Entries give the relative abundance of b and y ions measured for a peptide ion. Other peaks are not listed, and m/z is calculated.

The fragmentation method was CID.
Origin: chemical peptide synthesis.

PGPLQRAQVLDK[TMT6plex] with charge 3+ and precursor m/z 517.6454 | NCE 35
155.081 4 (b2); 188.642 1 (y1 2+); 252.134 2 (b3);
302.697 6 (y3 2+); 325.193 5 (b6 2+); 352.231 2 (y4 2+);
360.711 6 (b7 2+); 365.218 2 (b4); 376.276 52 (y1);
416.260 7 (y5 2+); 424.741 46 (b8 2+); 451.779 2 (y6 2+);
474.275 61 (b9 2+); 491.303 59 (y2); 493.277 16 (b5);
529.830 15 (y7 2+); 530.817 14 (b10 2+); 588.330 20 (b11 2+);
593.859 53 (y8 2+); 604.387 51 (y3); 649.378 6 (b6);
650.401 24 (y9 2+); 698.927 100 (y10 2+); 703.455 20 (y4);
720.415 7 (b7); 727.438 96 (y11 2+); 831.514 5 (y5);
848.474 6 (b8); 947.542 2 (b9)

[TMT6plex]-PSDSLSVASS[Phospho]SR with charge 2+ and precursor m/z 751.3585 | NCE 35
262.151 23 (y2); 327.223 1 (b1); 343.647 9 (y6 2+);
414.255 2 (b2); 429.149 9 (y3); 443.705 3 (y8 2+);
487.221 5 (y9 2+); 516.181 6 (y4); 529.282 100 (b3);
544.735 17 (y10 2+); 587.219 24 (y5); 588.251 14 (y11 2+);
616.314 10 (b4); 686.287 29 (y6); 729.398 86 (b5);
773.319 12 (y7); 816.430 10 (b6); 886.403 4 (y8);
915.498 21 (b7); 973.435 38 (y9); 986.536 29 (b8);
1073.568 5 (b9); 1088.462 4 (y10); 1175.494 1 (y11);
1327.598 18 (b11)

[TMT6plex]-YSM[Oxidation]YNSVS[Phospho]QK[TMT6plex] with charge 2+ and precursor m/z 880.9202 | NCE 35
376.276 45 (y1); 393.234 24 (b1); 480.266 16 (b2);
486.242 24 (y6 2+); 504.334 100 (y2); 627.301 24 (b3);
671.333 27 (y3); 684.807 1 (y9 2+); 770.401 16 (y4);
790.364 82 (b4); 857.433 16 (y5); 904.407 27 (b5);
971.476 12 (y6); 991.439 24 (b6); 1090.508 39 (b7);
1134.539 20 (y7); 1281.575 5 (y8); 1368.607 12 (y9);
1385.565 4 (b9)

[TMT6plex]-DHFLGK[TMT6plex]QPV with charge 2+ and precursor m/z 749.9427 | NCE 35
345.197 15 (b1); 482.256 8 (b2); 577.848 3 (y8 2+);
578.848 24 (b6 2+); 629.324 35 (b3); 642.877 100 (b7 2+);
691.403 11 (b8 2+); 700.456 21 (y4); 742.409 12 (b4);
757.477 8 (y5); 799.430 3 (b5); 870.561 12 (y6);
1017.629 8 (y7); 1154.688 13 (y8); 1156.688 5 (b6);
1284.746 2 (b7)

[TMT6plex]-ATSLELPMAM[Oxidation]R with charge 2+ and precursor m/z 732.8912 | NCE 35
301.207 26 (b1); 402.255 19 (b2); 432.209 1 (y7 2+);
489.287 32 (b3); 524.232 6 (y4); 532.267 3 (y9 2+);
582.791 4 (y10 2+); 602.371 59 (b4); 621.285 33 (y5);
844.498 100 (b6); 863.411 19 (y7); 941.551 6 (b7);
976.495 13 (y8); 1063.527 19 (y9); 1072.591 14 (b8);
1143.628 10 (b9); 1164.575 30 (y10); 1290.663 16 (b10)

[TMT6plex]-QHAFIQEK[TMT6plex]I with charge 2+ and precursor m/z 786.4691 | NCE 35
358.229 30 (b1); 430.276 1 (y5 2+); 477.772 4 (b6 2+);
489.360 59 (y2); 495.288 28 (b2); 503.810 7 (y6 2+);
539.329 3 (y7 2+); 542.293 14 (b7 2+); 566.325 33 (b3);
607.858 46 (y8 2+); 618.402 22 (y3); 713.393 48 (b4);
720.922 100 (b8 2+); 746.461 40 (y4); 826.477 23 (b5);
859.545 26 (y5); 954.536 11 (b6); 1006.613 39 (y6);
1077.651 33 (y7); 1083.578 24 (b7); 1214.709 43 (y8)

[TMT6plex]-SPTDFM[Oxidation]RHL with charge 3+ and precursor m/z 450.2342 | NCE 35
269.161 6 (y2); 317.202 6 (b1); 360.187 58 (y5 2+);
414.255 4 (b2); 417.700 8 (y6 2+); 425.262 8 (y3);
468.224 2 (y7 2+); 515.303 4 (b3); 516.750 2 (y8 2+);
540.771 56 (b7 2+); 572.297 6 (y4); 609.300 100 (b8 2+);
630.330 46 (b4); 719.366 2 (y5); 777.398 2 (b5)

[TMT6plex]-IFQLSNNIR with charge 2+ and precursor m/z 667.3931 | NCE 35
288.203 3 (y2); 343.254 37 (b1); 402.246 3 (y3);
490.323 20 (b2); 516.289 6 (y4); 603.321 22 (y5);
618.381 43 (b3); 716.405 22 (y6); 731.465 30 (b4);
818.497 16 (b5); 844.464 26 (y7); 932.540 12 (b6);
991.532 100 (y8); 1046.583 30 (b7); 1159.667 15 (b8)

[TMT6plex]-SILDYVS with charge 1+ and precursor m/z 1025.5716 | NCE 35
317.202 4 (b1); 430.286 8 (b2); 543.370 12 (b3);
658.397 100 (b4); 821.461 75 (b5); 920.529 86 (b6)

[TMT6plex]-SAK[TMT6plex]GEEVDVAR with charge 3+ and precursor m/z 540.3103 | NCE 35
175.119 5 (y1); 230.629 2 (y4 2+); 345.224 27 (y3);
373.252 2 (b3 2+); 401.763 1 (b4 2+); 460.251 1 (y4);
466.284 7 (b5 2+); 530.806 12 (b6 2+); 559.320 3 (y5);
580.340 4 (b7 2+); 616.346 2 (y9 2+); 637.853 100 (b8 2+);
651.864 3 (y10 2+); 687.387 12 (b9 2+); 688.362 3 (y6);
722.906 15 (b10 2+); 874.427 1 (y8)

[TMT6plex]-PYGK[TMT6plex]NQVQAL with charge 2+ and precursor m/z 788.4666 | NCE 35
430.266 3 (y4); 490.286 3 (b2); 509.808 4 (b5 2+);
515.316 1 (y7 2+); 543.827 2 (y8 2+); 547.308 4 (b3);
558.325 14 (y5); 573.837 25 (b6 2+); 623.371 47 (b7 2+);
625.359 5 (y9 2+); 672.367 4 (y6); 687.401 87 (b8 2+);
722.919 100 (b9 2+); 904.566 4 (b4); 1018.609 3 (b5);
1029.625 6 (y7); 1086.647 7 (y8); 1146.667 5 (b6);
1245.736 7 (b7); 1249.710 2 (y9)

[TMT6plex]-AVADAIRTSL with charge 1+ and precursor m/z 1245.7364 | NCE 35
400.276 3 (b2); 471.313 3 (b3); 476.283 2 (y4);
586.340 26 (b4); 589.367 2 (y5); 657.377 16 (b5);
660.404 100 (y6); 770.461 18 (b6); 775.431 6 (y7);
846.468 2 (y8); 926.562 19 (b7); 945.536 3 (y9);
1027.610 5 (b8); 1114.642 23 (b9)

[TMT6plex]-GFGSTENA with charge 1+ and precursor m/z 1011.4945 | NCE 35
287.192 2 (b1); 434.188 16 (y4); 491.282 14 (b3);
578.242 26 (y6); 679.361 26 (b5); 725.310 3 (y7);
808.404 100 (b6); 922.447 82 (b7)

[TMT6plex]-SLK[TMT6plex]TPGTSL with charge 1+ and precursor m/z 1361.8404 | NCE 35
430.286 2 (b2); 787.544 74 (b3); 888.592 100 (b4);
932.561 13 (y7); 985.645 1 (b5); 1042.666 7 (b6);
1045.646 10 (y8); 1143.714 22 (b7); 1230.746 19 (b8)